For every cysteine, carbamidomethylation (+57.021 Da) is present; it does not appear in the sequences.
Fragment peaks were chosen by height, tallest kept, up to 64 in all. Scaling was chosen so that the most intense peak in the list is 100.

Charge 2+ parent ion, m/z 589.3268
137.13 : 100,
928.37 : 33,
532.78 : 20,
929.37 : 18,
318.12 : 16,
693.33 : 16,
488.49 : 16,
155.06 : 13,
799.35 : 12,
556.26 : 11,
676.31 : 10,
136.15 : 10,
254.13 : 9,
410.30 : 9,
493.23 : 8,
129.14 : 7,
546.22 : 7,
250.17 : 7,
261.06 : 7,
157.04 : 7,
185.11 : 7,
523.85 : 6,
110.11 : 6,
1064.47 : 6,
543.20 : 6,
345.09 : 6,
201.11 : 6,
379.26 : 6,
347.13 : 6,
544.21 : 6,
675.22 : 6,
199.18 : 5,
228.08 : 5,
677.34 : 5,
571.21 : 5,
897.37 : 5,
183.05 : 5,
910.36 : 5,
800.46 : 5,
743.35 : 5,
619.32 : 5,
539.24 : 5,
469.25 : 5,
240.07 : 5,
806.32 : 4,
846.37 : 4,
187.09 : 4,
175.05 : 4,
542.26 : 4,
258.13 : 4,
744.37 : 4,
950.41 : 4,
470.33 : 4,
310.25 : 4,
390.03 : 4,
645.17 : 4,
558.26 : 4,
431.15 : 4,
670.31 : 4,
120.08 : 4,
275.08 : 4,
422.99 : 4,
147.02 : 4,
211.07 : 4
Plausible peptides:
1) LK(+8)EEMEGVVK(+8) - near certain, 99%
Molecular formula: C38[13C]12H88N8[15N]4O17S | Calculated monoisotopic mass: 1176.6395 Da | Mass error: -0.4 ppm | Bonds covered: 8 of 9 | Source protein: Serine/threonine-protein kinase TBK1 (TBK1, Q9UHD2) | Position in protein: 693-702 | Taxon: Homo sapiens | Order not shown by the fragments: G7-V8
What each peak is: 155.06 -> y1 +K(+8), 254.13 -> y2 +V, 410.30 -> y4 +GV, 539.24 -> y5 +E, 670.31 -> y6 +M, 799.35 -> y7 +E, 928.37 -> y8 +E, 1064.47 -> y9 +K(+8), 532.78 -> y9^2+, 250.17 -> b2 +LK(+8), 379.26 -> b3 +E, 137.13 -> y1-H2O, 910.36 -> y8-H2O, 800.46 -> y7 isotope, 929.37 -> y8 isotope

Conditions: The sample was sourced from Homo sapiens. The mass spectrometer used for acquisition was Orbitrap Fusion. MS2 resolution: low (0.5 m/z tolerance).